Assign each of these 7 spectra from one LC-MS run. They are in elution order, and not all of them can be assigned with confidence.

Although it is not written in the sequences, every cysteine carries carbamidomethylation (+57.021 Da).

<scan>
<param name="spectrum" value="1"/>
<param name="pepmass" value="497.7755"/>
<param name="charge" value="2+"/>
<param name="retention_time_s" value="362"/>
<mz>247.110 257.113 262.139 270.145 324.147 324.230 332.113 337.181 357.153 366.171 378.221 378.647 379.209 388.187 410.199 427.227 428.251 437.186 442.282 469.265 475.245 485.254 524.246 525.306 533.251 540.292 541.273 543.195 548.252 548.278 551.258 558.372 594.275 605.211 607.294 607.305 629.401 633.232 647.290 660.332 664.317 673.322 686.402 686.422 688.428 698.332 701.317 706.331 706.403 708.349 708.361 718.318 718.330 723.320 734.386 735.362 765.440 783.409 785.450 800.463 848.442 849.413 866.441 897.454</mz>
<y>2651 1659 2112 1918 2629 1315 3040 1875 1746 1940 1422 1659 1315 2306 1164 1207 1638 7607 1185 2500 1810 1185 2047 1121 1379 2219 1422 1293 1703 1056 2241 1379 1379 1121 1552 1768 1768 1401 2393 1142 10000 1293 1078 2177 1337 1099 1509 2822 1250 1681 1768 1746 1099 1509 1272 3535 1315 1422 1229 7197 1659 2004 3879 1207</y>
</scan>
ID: GHNGAINALK (confidence 99%)
Monoisotopic mass: 993.5356 Da
Interpreted peaks:
b7-NH3²⁺ 324.15
y4-NH3 428.25
b5 437.19
y9²⁺ 469.27
b6-NH3 533.25
y5 558.37
y6 629.40
b7-NH3 647.29
b7 664.32
y7 686.42
b8-NH3 718.33
b8 735.36
y8 800.46
b9 848.44

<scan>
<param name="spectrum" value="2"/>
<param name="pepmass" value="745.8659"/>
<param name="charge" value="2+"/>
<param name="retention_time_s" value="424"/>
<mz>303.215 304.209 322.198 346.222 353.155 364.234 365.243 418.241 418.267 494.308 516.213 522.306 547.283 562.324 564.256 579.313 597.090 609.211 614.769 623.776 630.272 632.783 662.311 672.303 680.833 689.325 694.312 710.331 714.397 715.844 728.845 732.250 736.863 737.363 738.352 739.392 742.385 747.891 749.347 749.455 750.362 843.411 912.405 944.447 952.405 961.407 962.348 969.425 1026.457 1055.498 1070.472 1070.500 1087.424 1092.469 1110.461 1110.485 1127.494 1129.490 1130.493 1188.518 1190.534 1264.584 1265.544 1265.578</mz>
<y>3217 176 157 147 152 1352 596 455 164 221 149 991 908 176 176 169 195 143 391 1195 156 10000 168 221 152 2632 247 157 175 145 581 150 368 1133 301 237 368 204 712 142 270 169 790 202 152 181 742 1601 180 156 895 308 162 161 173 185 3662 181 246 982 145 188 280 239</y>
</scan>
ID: unknown

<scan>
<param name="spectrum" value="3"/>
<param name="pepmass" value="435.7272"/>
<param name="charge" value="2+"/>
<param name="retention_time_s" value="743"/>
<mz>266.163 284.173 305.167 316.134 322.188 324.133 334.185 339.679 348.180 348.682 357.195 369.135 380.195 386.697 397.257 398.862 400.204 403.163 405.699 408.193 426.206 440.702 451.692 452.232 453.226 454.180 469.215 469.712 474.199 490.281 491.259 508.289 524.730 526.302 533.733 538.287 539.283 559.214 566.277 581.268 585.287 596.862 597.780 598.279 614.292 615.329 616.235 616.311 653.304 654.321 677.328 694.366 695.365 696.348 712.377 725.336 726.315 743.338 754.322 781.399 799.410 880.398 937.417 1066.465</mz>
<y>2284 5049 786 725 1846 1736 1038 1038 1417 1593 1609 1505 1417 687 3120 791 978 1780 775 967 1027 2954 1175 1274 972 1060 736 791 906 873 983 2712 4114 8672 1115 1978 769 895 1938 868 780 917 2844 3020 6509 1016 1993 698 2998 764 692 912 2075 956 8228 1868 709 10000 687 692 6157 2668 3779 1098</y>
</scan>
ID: ASWELHK (confidence 90%)
Monoisotopic mass: 869.4396 Da
Interpreted peaks:
y2-H2O 266.16
y2 284.17
y5-NH3²⁺ 348.18
internal ELH 380.20
y3 397.26
y6²⁺ 400.20
internal SWE 403.16
b4 474.20
y4-H2O 508.29
y4 526.30
internal WELH 566.28
y5-H2O 694.37
y5 712.38
y6-H2O 781.40
y6 799.41
Likely also present: LKEGHEYEFR/3 at m/z 436.55, with y2 322.19, y4 614.29, y5 743.34, y6 880.40, y7 937.42, y8 1066.47

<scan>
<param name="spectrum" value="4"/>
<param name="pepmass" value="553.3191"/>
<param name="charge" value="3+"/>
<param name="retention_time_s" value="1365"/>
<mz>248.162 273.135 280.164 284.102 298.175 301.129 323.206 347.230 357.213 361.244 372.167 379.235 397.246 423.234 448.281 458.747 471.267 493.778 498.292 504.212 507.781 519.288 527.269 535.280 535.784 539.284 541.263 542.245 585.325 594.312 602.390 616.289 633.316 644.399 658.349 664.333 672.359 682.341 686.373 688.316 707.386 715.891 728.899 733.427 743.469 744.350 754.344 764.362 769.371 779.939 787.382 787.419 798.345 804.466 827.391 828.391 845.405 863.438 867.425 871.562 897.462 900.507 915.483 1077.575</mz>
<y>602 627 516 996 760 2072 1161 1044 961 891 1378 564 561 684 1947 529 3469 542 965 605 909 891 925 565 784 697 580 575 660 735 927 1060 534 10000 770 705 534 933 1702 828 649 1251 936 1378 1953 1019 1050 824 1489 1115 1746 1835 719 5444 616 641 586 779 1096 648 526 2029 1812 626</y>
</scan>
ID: VKEVESDKVPVTVTK (confidence 80%) or VKDIESDKVPVTVTK (confidence 15%)
More than one sequence is compatible with the scan.
Interpreted peaks, taking the likeliest candidate:
y2 248.16
internal PVT-H2O 280.16
internal PVT 298.18
y3 347.23
b3 357.21
internal VPVT 397.25
y4 448.28
internal PVTVT 498.29
b9²⁺ 507.78
b5 585.33
y6 644.40
b6 672.36
y13-NH3²⁺ 707.39
y13²⁺ 715.89
y7 743.47
b7-H2O 769.37
y14²⁺ 779.94
b7 787.38
y8 871.56
b8-H2O 897.46
b8 915.48

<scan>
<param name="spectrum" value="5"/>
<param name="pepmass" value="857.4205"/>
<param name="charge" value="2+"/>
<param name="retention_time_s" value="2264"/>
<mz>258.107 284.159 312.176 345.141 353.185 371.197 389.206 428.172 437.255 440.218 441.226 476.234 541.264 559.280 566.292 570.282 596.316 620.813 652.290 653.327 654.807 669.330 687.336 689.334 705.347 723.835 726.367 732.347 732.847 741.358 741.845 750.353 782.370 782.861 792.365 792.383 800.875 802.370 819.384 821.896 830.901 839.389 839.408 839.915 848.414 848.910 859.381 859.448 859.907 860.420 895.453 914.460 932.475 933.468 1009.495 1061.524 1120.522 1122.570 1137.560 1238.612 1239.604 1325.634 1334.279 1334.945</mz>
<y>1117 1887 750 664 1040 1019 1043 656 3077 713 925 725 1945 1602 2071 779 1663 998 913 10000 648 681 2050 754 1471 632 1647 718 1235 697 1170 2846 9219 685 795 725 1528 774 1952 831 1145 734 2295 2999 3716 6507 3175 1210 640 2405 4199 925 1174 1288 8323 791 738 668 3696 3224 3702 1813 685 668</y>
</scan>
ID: unassigned

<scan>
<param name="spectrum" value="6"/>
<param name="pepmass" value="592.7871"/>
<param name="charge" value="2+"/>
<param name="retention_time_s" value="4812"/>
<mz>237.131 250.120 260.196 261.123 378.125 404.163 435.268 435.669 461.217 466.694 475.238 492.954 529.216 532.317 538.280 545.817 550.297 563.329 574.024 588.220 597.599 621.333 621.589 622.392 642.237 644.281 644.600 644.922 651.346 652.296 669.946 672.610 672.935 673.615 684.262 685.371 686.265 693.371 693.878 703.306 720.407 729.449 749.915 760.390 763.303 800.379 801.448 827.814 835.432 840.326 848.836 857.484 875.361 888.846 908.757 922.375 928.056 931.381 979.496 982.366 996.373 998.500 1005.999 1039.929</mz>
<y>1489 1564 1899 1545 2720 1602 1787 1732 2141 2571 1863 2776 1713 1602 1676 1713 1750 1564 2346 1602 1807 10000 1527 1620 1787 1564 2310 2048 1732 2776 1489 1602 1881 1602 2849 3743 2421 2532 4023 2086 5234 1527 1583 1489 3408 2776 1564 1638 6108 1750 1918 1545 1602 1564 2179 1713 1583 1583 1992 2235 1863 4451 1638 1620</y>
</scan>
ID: WYDVADFLR (confidence 95%)
Monoisotopic mass: 1183.5662 Da
Interpreted peaks:
y3 435.27
y4 550.30
y5 621.33
y6 720.41
y7 835.43
y8 998.50

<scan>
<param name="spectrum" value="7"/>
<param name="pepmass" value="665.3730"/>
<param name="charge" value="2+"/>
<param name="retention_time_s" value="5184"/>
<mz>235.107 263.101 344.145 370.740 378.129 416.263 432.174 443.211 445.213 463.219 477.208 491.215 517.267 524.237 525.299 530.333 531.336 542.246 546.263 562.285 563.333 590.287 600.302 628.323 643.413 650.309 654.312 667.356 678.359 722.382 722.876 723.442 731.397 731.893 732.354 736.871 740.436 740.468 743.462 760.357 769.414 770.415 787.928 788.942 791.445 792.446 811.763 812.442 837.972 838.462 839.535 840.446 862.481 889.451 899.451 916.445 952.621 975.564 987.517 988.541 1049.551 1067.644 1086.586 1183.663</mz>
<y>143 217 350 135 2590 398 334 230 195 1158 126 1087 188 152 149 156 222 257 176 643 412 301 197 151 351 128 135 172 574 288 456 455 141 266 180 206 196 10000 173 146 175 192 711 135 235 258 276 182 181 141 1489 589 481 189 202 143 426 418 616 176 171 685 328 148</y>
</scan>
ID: FDDLLPILVER (confidence 30%) or none of these (confidence 70%)
Interpreted peaks:
a2 235.11
b2 263.10
internal DDL 344.15
b3 378.13
a4 463.22
b4 491.22
y7 839.54
y8 952.62
y9 1067.64
Likely also present: VKPSLDEAFVIQDDKLALDFIGAR/4 at m/z 665.86, with y4 416.26, y5 563.33, y6 678.36, b7 769.41, y7 791.45, b8 840.45, y8 862.48, y9 975.56, b9 987.52, b10 1086.59

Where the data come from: Sampled organism(s): Adineta vaga. Experimental condition: material: whole animal soluble protein extract. Digestion of the proteins employed trypsin. Note that the instrument was timsTOF Pro.